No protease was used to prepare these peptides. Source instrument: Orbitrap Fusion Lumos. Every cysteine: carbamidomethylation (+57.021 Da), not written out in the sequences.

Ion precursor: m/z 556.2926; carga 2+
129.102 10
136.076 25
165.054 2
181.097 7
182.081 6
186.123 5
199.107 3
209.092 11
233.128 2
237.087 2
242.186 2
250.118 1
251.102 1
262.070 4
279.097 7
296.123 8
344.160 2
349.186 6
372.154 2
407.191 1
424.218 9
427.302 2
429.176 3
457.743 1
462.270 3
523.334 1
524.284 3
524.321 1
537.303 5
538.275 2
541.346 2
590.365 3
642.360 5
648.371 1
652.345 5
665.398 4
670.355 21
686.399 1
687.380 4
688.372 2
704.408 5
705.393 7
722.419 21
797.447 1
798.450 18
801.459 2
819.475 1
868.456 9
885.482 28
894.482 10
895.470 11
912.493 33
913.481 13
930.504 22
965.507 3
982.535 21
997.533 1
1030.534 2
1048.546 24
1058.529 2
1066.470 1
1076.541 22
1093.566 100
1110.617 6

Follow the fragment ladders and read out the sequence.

At charge 2+, a precursor m/z of 556.2926 gives a neutral mass of 1110.571 Da.

y series from the C-terminal end, starting value H2O + H+ (19.018):
y1 182.081: +163.063 = Y
y2 296.123: +114.042 = N
y3 424.218: +128.095 = K
y4 537.303: +113.085 = L/I
y5 665.398: +128.095 = K
y6 722.419: +57.021 = G
y7 885.482: +163.063 = Y
y8 982.535: +97.053 = P
Going from the last y ion to the whole peptide (MH+): 129.04 = E

b ladder as read from the N-terminus, with a proton (1.007) as the base:
b ion 688.372: +687.365 = a gap, not read here
b ion 930.504: +242.132 = a gap that may be E + L/I, or K + N (this step gives no order)
How far from the last b ion to MH+ minus water? 163.06 = Y

The sequence assigned to this spectrum is EPYGKIKNY, and its computed mass is 1110.571 Da. Caveat: nothing in these steps tells L from I.

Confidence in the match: high, 99%
Labelled peaks:
- y1, 182.081
- y2, 296.123
- y3, 424.218
- y4, 537.303
- y5, 665.398
- y6, 722.419
- y7, 885.482
- y8, 982.535
- b6, 688.372
- b8, 930.504
- y2-NH3, 279.097
- y3-NH3, 407.191
- y5-NH3, 648.371
- y6-NH3, 705.393
- y7-NH3, 868.456
- y8-NH3, 965.507
- b2-H2O, 209.092
- b3-H2O, 372.154
- b4-H2O, 429.176
- b6-H2O, 670.355
- b7-H2O, 798.450
- b8-H2O, 912.493
- b8-NH3, 913.481
- a2, 199.107
- GK internal, 186.123
- KI internal, 242.186
- YGK internal, 349.186
- GKIK internal, 427.302
- YGKI internal, 462.270
- Y immonium, 136.076